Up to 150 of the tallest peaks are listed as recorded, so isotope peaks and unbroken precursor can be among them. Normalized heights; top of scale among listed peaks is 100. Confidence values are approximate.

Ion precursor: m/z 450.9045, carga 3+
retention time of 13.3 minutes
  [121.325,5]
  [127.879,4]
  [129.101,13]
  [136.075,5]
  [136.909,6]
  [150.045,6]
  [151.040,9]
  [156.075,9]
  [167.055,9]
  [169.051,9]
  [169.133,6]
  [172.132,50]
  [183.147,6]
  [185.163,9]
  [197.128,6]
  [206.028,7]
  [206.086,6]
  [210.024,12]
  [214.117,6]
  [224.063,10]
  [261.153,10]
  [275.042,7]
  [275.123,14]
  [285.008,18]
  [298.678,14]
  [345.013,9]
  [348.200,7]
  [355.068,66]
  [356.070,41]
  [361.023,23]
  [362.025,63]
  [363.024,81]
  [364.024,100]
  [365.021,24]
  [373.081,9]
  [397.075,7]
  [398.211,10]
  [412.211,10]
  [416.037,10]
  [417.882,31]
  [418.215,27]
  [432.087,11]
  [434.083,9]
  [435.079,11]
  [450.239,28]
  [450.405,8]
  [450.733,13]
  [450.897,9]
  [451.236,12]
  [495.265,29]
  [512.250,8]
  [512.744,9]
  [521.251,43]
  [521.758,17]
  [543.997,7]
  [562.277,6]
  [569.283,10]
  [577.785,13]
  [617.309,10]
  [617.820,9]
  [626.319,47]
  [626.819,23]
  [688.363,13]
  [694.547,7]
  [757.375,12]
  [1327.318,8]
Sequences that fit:
- VPLHTGHNPHNK, firm
Mods: none
Elemental formula: C59H91N21O16
Share of listed intensity explained: 26%
Cleavages seen: 6 of 11
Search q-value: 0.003
Neutral mass: 1349.692 Da
Order not fixed by the main ion series: H4-N8, N11-K12
Fragment assignments:
mz,ion
129.101,y1-H2O
169.133,a2
197.128,b2
261.153,y2
348.200,PLH internal
398.211,y3
417.882,y11^3
418.215,y11^3 M+1
495.265,y4
512.250,y9-H2O^2
512.744,y9-NH3^2
521.251,y9^2
569.283,y10-NH3^2
577.785,y10^2
617.309,y11-H2O^2
626.319,y11^2
626.819,y11^2 M+1

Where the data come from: Proteins were subjected to digestion with trypsin. The instrument was LTQ Orbitrap Elite, and the fragmentation method was HCD.